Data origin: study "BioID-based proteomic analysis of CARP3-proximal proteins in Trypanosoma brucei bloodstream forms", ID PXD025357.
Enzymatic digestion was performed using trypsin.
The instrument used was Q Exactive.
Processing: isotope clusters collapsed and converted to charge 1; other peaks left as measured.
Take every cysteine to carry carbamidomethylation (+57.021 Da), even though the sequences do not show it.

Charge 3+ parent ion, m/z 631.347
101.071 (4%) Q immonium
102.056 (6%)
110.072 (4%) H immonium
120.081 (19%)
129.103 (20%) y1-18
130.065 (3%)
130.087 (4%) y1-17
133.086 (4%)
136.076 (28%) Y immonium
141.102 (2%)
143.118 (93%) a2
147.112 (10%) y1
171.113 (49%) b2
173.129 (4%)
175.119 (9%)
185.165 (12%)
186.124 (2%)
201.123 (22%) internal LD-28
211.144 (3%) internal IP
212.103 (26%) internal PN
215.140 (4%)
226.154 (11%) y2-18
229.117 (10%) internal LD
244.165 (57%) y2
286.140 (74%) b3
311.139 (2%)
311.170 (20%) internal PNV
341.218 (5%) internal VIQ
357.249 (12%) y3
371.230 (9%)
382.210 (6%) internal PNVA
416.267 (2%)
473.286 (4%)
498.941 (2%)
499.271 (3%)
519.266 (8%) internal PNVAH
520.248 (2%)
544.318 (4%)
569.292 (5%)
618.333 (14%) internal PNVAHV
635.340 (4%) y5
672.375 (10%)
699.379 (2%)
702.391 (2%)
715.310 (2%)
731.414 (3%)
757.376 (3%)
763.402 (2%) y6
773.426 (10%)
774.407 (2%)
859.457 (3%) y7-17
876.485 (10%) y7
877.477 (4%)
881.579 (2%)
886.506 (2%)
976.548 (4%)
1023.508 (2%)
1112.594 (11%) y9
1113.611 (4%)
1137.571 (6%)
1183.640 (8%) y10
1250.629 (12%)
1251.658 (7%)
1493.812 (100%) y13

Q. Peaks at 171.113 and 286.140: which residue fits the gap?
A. Subtraction gives 115.027, which matches the residue mass of aspartate (D) (115.027).

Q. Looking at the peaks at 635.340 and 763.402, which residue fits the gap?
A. Between the peaks lies a gap of 128.062, matching glutamine (Q), for which the residue mass is 128.059.

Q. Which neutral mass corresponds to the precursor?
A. The value is 1891.019 Da, the product of (m/z − 1.00728) and 3.

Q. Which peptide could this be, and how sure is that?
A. GLDIPNVAHVIQYDLPK
Confidence in the match: 99%
Alternatives: -

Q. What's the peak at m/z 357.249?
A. At m/z 357.249: y3, corresponding to the last 3 residues (LPK), charge 1+.